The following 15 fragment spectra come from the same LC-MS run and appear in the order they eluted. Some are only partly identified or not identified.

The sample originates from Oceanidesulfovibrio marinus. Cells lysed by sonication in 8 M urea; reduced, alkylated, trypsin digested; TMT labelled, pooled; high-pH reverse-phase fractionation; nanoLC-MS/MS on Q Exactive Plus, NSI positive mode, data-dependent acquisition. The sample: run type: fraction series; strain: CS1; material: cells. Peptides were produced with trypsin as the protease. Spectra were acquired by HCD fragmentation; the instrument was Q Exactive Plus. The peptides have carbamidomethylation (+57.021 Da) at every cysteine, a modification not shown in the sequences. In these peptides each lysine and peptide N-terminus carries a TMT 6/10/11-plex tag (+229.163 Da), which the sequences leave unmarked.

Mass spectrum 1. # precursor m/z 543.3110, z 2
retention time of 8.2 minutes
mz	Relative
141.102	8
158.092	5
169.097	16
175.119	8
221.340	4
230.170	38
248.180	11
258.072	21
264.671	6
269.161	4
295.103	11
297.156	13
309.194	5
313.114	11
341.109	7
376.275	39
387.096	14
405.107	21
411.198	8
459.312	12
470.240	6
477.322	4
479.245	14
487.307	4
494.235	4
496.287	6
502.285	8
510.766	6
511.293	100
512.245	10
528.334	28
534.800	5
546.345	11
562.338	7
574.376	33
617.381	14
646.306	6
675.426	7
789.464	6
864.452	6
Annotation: no ion series assigned
Best candidate: unidentified
Observed mass: 1084.607 Da

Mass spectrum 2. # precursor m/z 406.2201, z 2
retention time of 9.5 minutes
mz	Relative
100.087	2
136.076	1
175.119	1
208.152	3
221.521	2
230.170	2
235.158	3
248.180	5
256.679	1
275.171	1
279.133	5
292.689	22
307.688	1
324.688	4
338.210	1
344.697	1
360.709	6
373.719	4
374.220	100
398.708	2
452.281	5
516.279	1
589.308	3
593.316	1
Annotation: no ion series assigned
Best candidate: not identified
Observed mass: 810.426 Da

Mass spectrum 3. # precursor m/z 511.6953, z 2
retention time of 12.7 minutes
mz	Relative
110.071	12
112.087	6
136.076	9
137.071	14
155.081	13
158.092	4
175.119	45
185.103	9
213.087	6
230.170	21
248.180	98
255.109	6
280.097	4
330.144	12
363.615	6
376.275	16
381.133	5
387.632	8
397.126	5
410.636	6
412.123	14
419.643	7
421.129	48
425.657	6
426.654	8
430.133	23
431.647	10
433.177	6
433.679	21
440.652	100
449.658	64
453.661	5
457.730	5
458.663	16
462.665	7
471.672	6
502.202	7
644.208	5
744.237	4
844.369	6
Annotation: no ion series assigned
Best candidate: no reliable match
Observed mass: 1021.376 Da

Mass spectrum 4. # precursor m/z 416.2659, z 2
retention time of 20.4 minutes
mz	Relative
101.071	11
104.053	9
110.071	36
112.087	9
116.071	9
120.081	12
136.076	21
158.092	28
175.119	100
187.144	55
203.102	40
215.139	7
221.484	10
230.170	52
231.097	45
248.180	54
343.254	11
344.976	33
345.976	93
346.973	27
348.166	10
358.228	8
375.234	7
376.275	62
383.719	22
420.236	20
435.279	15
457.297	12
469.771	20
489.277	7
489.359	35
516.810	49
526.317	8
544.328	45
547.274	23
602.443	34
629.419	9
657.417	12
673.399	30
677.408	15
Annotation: no ion series assigned
Best candidate: no confident match
Observed mass: 830.517 Da

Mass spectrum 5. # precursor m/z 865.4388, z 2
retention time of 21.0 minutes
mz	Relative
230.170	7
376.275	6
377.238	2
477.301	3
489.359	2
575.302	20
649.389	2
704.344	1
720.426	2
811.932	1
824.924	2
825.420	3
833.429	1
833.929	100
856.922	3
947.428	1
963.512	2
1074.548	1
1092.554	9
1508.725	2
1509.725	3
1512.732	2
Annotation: no ion series assigned
Best candidate: unidentified
Observed mass: 1728.863 Da

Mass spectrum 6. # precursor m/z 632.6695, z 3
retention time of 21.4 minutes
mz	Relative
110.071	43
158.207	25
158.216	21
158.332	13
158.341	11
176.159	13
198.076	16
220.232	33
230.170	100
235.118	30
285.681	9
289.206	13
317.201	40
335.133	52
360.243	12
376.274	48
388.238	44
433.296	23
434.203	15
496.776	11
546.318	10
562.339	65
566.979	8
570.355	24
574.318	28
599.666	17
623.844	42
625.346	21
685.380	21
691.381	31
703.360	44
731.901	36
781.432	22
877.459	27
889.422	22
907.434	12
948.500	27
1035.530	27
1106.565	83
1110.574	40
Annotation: no ion series assigned
Best candidate: none found
Observed mass: 1894.987 Da
A peptide near this m/z would explain some peaks: SAWEGEK, 2+, precursor 632.85. Ions: y1 376.274, b2 388.238, y3 562.339, b3 574.318, y4 691.381, b4 703.360, y5 877.459, b6 889.422, y6 948.500

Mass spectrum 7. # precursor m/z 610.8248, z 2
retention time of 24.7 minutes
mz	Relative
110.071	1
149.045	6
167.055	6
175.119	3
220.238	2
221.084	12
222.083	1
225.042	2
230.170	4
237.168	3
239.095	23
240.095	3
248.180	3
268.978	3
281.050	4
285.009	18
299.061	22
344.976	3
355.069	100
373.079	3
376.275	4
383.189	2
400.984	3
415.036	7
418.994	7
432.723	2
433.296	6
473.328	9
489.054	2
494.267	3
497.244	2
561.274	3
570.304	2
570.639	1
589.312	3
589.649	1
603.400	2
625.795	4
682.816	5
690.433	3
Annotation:
175.119 y1
230.170 whole tag
Best candidate: AGCLALACR
Confidence: very weak
Competing matches: nothing close
Observed mass: 1219.635 Da

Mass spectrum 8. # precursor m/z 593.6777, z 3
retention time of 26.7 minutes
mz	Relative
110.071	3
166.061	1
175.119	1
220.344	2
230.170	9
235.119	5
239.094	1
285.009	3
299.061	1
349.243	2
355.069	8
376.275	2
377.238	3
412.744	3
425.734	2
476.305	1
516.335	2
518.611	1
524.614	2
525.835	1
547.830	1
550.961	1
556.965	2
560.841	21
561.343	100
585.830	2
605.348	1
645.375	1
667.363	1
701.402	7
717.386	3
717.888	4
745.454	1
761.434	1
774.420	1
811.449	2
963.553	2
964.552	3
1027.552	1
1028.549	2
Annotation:
175.119 y1
230.170 whole tag
Best candidate: EALKENGFTVGR
Confidence: weak
Competing matches: nothing close
Observed mass: 1778.011 Da

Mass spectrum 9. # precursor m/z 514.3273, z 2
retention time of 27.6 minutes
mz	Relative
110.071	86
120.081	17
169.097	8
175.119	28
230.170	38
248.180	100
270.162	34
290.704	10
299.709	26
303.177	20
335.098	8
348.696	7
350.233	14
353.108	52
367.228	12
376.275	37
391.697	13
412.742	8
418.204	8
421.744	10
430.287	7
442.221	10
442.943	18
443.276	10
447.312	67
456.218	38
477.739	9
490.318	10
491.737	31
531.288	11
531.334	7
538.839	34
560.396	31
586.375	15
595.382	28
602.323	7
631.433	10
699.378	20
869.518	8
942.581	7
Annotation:
175.119 y1
230.170 whole tag
430.287 b2
586.375 b4
Best candidate: SLGVPAVR
Confidence: weak
Competing matches: nothing close
Observed mass: 1026.640 Da

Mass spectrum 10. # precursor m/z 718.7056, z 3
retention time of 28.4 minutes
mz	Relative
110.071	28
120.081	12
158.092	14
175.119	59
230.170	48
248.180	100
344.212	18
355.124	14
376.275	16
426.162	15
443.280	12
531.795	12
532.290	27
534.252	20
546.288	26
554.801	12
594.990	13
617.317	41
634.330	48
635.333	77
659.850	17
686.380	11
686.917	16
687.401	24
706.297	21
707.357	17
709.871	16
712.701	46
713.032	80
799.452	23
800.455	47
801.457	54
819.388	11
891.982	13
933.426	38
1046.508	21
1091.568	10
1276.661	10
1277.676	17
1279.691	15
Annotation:
110.071 imm H
158.092 y1-NH3
175.119 y1
230.170 whole tag
534.252 y4
546.288 b9-NH3 2+
554.801 b9 2+
659.850 b11-NH3 2+
706.297 y6
712.701 parent-H2O 3+
713.032 parent-NH3 3+
819.388 y7
933.426 y8
1046.508 y9
1091.568 b9-NH3
Best candidate: QGADAISVHINLGDETER
Confidence: strong
Competing matches: nothing close
Protein match: 2-amino-3,7-dideoxy-D-threo-hept-6-ulosonate synthase (DQK91_05050, A0A6P1ZKA1) | Observed mass: 2153.095 Da

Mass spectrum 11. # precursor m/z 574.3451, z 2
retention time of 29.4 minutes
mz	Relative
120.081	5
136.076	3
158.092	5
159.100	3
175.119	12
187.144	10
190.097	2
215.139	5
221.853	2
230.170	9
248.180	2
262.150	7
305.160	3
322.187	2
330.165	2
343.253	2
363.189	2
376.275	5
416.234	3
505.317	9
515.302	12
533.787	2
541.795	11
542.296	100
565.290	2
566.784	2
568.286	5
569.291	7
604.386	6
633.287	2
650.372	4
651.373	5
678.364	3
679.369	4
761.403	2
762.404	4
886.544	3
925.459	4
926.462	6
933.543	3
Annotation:
158.092 y1-NH3
175.119 y1
230.170 whole tag
262.150 y2
343.253 b1
886.544 b6
Best candidate: ILTTVESR
Confidence: very weak
Competing matches: nothing close
Observed mass: 1146.676 Da

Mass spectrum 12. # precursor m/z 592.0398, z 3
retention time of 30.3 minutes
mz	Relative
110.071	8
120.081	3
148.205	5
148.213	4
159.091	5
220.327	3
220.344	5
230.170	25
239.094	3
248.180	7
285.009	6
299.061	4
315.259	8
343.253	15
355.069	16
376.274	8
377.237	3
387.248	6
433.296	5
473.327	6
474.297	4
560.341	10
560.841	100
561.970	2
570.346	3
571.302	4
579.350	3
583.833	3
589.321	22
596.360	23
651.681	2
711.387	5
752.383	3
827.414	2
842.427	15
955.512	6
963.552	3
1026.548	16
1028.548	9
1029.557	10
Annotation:
230.170 whole tag
376.274 y1
387.248 b3 2+
570.346 b7-H2O 2+
579.350 b7 2+
Best candidate: KADAIAELQK
Confidence: weak
Competing matches: nothing close
Observed mass: 1773.098 Da

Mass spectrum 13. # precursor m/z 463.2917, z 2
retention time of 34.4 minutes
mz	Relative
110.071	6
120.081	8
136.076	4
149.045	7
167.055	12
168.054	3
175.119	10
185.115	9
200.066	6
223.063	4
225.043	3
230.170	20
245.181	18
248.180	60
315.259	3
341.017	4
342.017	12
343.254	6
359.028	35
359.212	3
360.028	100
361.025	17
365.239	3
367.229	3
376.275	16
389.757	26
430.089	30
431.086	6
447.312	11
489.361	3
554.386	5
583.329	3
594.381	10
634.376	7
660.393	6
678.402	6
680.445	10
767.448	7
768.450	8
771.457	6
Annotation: no ion series assigned
Best candidate: not identified
Observed mass: 924.569 Da

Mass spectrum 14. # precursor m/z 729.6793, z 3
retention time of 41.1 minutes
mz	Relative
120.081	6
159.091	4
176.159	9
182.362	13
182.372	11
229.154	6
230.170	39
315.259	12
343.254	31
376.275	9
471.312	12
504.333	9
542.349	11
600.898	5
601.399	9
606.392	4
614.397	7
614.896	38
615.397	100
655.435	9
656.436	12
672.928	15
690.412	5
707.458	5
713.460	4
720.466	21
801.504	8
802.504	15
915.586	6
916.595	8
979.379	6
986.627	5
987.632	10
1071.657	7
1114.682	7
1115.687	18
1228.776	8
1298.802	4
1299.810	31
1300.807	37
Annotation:
120.081 imm F
159.091 imm W
230.170 whole tag
376.275 y1
504.333 y2
690.412 y3
979.379 b6
Best candidate: CEDCGQIFEEWQK
Confidence: weak
Competing matches: nothing close
Observed mass: 2186.016 Da

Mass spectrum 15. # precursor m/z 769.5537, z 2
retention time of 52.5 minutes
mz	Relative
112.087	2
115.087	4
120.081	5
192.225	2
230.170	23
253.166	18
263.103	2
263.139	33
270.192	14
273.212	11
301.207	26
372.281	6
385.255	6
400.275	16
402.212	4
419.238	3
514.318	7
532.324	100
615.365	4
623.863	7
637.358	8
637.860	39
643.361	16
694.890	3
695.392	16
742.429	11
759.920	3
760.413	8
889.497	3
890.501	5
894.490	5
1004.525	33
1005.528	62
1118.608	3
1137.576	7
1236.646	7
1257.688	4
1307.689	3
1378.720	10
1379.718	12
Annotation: no ion series assigned
Best candidate: none found
Observed mass: 1537.093 Da